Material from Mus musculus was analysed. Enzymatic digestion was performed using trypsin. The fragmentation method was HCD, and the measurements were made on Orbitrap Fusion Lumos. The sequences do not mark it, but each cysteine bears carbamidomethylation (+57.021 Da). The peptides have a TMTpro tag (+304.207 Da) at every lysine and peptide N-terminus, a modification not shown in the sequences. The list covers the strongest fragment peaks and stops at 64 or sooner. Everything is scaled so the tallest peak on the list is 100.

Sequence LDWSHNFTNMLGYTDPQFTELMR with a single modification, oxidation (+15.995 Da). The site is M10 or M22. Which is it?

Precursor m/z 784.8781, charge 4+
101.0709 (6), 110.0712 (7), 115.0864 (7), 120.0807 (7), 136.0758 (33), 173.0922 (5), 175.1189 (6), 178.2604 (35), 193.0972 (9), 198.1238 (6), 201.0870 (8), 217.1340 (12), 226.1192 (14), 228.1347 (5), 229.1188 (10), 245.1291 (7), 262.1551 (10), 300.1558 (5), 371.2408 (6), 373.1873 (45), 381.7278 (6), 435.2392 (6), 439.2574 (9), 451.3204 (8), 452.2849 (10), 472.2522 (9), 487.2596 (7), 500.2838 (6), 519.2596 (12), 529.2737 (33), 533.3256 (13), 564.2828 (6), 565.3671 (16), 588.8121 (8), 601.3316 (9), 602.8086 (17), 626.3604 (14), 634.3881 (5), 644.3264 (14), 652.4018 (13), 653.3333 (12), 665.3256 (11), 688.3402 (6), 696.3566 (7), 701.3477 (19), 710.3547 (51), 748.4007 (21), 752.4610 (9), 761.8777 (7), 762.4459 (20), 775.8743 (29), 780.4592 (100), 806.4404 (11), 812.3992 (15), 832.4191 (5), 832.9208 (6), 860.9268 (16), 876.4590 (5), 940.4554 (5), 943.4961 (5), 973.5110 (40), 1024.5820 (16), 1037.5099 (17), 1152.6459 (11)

Ion evidence (b10^2 at 775.8743, b12^2 at 860.9268 and y8 at 1037.5099) fits M22, not M10. The peptide is LDWSHNFTNMLGYTDPQFTELM[Oxidation]R; the site is M22.

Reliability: very strong, 99%
Fragment matches: imm(Q) 101.0709; imm(H) 110.0712; imm(F) 120.0807; imm(Y) 136.0758; y1 175.1189; y3-CH4SO 371.2408; int(PQF) 373.1873; y3 435.2392; b5^2 472.2522; y8-CH4SO^2 487.2596; y4-CH4SO 500.2838; y8^2 519.2596; b6^2 529.2737; b2 533.3256; y4 564.2828; y5-CH4SO 601.3316; b7^2 602.8086; b8-H2O^2 644.3264; b8^2 653.3333; y5 665.3256; b9-H2O^2 701.3477; b9^2 710.3547; y6-CH4SO 748.4007; b10^2 775.8743; b4 806.4404; y6 812.3992; b11^2 832.4191; b11^2 iso1 832.9208; b12^2 860.9268; y7-CH4SO 876.4590; y7 940.4554; b5 943.4961; y8-CH4SO 973.5110; y8 1037.5099